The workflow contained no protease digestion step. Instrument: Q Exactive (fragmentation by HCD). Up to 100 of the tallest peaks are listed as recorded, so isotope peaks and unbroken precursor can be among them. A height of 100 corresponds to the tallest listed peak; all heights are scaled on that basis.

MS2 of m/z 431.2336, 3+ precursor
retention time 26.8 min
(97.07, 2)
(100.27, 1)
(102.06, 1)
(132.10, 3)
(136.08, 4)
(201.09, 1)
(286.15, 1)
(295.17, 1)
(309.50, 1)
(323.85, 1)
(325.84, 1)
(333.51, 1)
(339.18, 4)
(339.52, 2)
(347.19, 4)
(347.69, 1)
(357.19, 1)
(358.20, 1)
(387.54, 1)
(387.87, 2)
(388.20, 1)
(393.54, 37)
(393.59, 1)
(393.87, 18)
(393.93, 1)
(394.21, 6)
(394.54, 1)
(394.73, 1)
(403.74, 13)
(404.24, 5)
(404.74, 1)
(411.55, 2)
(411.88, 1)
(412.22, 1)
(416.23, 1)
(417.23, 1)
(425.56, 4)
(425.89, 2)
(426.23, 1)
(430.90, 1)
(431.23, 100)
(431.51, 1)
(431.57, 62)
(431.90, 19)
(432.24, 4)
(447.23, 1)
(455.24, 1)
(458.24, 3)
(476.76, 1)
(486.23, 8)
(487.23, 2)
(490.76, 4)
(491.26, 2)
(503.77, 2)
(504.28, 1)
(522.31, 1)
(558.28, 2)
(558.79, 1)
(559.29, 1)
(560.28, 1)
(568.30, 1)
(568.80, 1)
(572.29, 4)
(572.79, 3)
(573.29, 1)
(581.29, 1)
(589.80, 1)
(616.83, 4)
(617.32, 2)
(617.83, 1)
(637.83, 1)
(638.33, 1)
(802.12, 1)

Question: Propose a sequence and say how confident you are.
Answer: REAEQRRAYL (very strong, 99%)

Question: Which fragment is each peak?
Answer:
- y1, 132.10
- y2, 295.17
- y4, 522.31
- y6 2+, 403.74
- y8 2+, 503.77
- y9 2+, 568.30
- b2, 286.15
- b3, 357.19
- b4, 486.23
- b7-NH3 2+, 455.24
- b8-NH3 2+, 490.76
- b9-NH3 2+, 572.29
- a4, 458.24
- p-NH3 3+, 425.56
- p 3+, 431.23
- EA internal, 201.09
- imm(E), 102.06
- imm(Y), 136.08
- y6 2+ 13C, 404.24
- y6 2+ 13C2, 404.74
- p-NH3 3+ 13C, 425.89
- p-NH3 3+ 13C2, 426.23
- p 3+ 13C, 431.57
- p 3+ 13C2, 431.90
- p 3+ 13C3, 432.24
- b4 13C, 487.23
- b8-NH3 2+ 13C, 491.26
- y9 2+ 13C, 568.80
- b9-NH3 2+ 13C, 572.79
- b9-NH3 2+ 13C2, 573.29

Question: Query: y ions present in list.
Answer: y1, y2, y4, y6, y8 and y9.

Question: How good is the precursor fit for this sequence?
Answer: Compared with the calculated m/z (431.2337), the error amounts to -0.2 ppm.

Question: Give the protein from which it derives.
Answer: HLA class I histocompatibility antigen, B alpha chain (HLA-B, P01889), residues 175 to 184.